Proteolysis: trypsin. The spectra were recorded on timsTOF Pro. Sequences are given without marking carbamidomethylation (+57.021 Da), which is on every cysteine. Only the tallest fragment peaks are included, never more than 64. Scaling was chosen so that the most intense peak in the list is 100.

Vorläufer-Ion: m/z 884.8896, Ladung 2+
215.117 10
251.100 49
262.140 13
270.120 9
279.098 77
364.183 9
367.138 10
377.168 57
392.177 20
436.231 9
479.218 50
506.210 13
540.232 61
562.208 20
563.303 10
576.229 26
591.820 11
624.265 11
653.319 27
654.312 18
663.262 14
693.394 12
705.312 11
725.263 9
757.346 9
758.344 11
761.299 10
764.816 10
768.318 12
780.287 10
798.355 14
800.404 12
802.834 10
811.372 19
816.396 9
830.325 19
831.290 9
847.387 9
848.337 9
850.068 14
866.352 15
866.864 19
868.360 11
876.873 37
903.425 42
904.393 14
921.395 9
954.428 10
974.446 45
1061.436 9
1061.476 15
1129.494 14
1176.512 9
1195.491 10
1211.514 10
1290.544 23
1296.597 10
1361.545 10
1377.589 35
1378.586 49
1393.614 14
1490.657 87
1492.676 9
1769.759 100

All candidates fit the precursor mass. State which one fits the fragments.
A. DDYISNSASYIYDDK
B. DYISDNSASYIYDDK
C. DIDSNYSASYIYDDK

Answer: B
b and y ions with a match: 8 for A, 14 for B and 8 for C.

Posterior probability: 90%
Fragment matches:
m/z 251.100: a2
m/z 262.140: y2
m/z 279.098: b2
m/z 364.183: a3
m/z 377.168: y3
m/z 392.177: b3
m/z 479.218: b4
m/z 540.232: y4
m/z 576.229: b5-18
m/z 653.319: y5
m/z 798.355: y6-18
m/z 848.337: b8-18
m/z 866.352: b8
m/z 903.425: y7
m/z 974.446: y8
m/z 1061.476: y9
m/z 1211.514: b11-18
m/z 1290.544: y11
m/z 1377.589: y12
m/z 1378.586: y12 M+1
m/z 1490.657: y13